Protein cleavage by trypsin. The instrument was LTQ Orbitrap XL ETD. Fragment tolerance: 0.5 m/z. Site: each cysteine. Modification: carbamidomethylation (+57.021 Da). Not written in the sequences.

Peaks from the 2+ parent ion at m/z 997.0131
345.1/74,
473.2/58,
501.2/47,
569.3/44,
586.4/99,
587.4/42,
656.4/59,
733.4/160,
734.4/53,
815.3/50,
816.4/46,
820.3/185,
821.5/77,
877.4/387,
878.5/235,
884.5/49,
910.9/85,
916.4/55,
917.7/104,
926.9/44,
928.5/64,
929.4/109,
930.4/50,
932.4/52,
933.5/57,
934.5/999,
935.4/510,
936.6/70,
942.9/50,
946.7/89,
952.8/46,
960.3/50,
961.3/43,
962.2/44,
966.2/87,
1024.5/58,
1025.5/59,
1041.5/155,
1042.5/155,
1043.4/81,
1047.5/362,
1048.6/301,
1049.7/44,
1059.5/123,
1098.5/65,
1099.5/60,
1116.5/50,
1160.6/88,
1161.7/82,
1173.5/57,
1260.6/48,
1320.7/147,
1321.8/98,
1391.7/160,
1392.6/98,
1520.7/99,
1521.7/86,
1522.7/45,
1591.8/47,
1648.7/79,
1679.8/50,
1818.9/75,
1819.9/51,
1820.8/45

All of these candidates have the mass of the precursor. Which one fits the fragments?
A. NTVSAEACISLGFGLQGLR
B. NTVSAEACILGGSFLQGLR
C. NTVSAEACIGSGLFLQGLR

Answer: B, NTVSAEACILGGSFLQGLR. Matched b and y ions: 13 for A, 20 for B and 14 for C.

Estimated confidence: very high
Labelled peaks:
345.1: y3
569.3: y5-NH3
586.4: y5
587.4: y5 M+1
656.4: b7-NH3
733.4: y6
734.4: y6 M+1
815.3: b8-H2O
820.3: y7
877.4: y8
878.5: y8 M+1
916.4: y9-H2O
928.5: b9-H2O
929.4: b9-NH3
930.4: b9-NH3 M+1
934.5: y9
935.4: y9 M+1
1041.5: b10-H2O
1047.5: y10
1048.6: y10 M+1
1059.5: b10
1098.5: b11-H2O
1116.5: b11
1160.6: y11
1161.7: y11 M+1
1173.5: b12
1260.6: b13
1320.7: y12
1321.8: y12 M+1
1391.7: y13
1392.6: y13 M+1
1520.7: b15 or y14
1591.8: y15
1648.7: b16
1818.9: b18
1819.9: b18 M+1